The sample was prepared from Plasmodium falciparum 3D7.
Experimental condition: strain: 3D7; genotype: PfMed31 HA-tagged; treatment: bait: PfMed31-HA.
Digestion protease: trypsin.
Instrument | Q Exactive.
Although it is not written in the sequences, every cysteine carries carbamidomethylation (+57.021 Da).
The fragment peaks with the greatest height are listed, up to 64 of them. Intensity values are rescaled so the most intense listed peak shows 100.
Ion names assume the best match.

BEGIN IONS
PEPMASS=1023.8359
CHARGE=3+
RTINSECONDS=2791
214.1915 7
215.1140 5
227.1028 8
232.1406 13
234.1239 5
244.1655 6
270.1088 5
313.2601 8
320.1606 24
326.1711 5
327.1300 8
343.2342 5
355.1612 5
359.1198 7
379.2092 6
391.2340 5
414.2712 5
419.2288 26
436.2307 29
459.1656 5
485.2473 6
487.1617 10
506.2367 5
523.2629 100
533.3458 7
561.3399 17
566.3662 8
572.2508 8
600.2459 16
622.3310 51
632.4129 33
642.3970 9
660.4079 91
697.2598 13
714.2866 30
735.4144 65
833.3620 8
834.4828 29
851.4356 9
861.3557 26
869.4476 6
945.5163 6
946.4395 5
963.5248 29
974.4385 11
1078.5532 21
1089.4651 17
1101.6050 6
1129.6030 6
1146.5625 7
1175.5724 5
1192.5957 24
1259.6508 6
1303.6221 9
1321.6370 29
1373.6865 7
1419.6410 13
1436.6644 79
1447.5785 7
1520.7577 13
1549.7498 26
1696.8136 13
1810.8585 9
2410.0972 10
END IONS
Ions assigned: a2 (214.1915); y2-NH3 (215.1140); y2 (232.1406); internal-PGD (270.1088); internal-TAF (320.1606); internal-PGDG (327.1300); b3 (343.2342); internal-DEN (359.1198); y3 (379.2092); b4 (414.2712); internal-TAFV (419.2288); y4 (436.2307); internal-PGDGC (487.1617); y5-NH3 (506.2367); y5 (523.2629); a5 (533.3458); b5 (561.3399); internal-PGDGCL (600.2459); y6 (622.3310); a6 (632.4129); b6-H2O (642.3970); b6 (660.4079); y7 (735.4144); y8 (834.4828); y9-H2O (945.5163); y9 (963.5248); y10 (1078.5532); b11 (1146.5625); y11-NH3 (1175.5724); y11 (1192.5957); b12 (1259.6508); y12-H2O (1303.6221); y12 (1321.6370); b13 (1373.6865); y13-NH3 (1419.6410); y13 (1436.6644); b14 (1520.7577); y14 (1549.7498); y15 (1696.8136); y16 (1810.8585); y22 (2410.0972)
Putative peptide: KITAFVPGDGCLNFIDENDEVLVSGFGR - 0.99
Formula: C136H209N35O44S
Theoretical neutral mass: 3068.4913 Da
Precursor mass error: -1.8 ppm
Bonds covered: 20 of 27
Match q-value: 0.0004
Protein: 40S ribosomal protein S23, putative (PF3D7_0306900, O97248)
Position in protein: 82-109
Species: Plasmodium falciparum